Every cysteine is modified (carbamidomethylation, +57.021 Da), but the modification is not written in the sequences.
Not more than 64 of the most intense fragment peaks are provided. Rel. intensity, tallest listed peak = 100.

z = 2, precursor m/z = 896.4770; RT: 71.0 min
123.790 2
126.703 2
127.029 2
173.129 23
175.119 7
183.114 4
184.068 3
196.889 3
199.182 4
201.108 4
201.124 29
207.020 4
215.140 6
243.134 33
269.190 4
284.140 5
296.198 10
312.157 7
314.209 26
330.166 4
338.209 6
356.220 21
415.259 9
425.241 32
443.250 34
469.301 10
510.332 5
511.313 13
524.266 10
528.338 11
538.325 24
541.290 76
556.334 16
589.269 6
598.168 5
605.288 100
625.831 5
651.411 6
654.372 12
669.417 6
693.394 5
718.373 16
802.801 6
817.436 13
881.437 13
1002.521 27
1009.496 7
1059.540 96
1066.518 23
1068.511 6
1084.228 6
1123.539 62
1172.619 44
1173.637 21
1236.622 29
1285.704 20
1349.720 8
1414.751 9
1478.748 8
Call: SILELLGGQYLPWM(ox)R
Estimated confidence: high
Elemental formula: C83H130N20O22S
Precursor mass error: +0.3 ppm
Share of listed intensity explained: 87%
Source protein: AB hydrolase-1 domain-containing protein (FUG_LOCUS35217, A0A2H3FKL3)
Position in protein: 121-135
Precursor neutral mass: 1790.939 Da
Assignments: 605.288 y4; 1059.540 y9-CH4SO; 541.290 y4-CH4SO; 1123.539 y9; 1172.619 y10-CH4SO; 443.250 b4; 243.134 internal-LE; 425.241 b4-H2O; 201.124 b2; 1236.622 y10; 1002.521 y8-CH4SO; 314.209 b3; 538.325 b5-H2O; 173.129 a2; 1066.518 y8; 356.220 internal-ILE; 1285.704 y11-CH4SO; 556.334 b5; 718.373 y5; 881.437 y6; 817.436 y6-CH4SO; 654.372 y5-CH4SO; 528.338 a5; 296.198 b3-H2O; 469.301 internal-ILEL; 1414.751 y12-CH4SO; 415.259 a4; 1349.720 y11; 1478.748 y12; 1009.496 y7; 175.119 y1; 338.209 internal-ILE-H2O; 215.140 internal-LE-CO; 669.417 b6; 651.411 b6-H2O; 284.140 internal-PW; 183.114 b2-H2O

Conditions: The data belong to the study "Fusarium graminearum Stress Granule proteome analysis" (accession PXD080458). Derived from Fusarium graminearum. The study characterises heat shock-induced stress granule-like structures in the wheat pathogen Fusarium graminearum, using purification followed by RNA-seq and proteomics. Proteins in the stress granule-enriched fraction were compared with whole-cell lysate under heat shock to find putative stress granule components, such as the mRNA export factor FgYra1. Sample details: extract: stress granule-enriched fraction. The protease here was trypsin. Measurements were performed with Q Exactive as the instrument.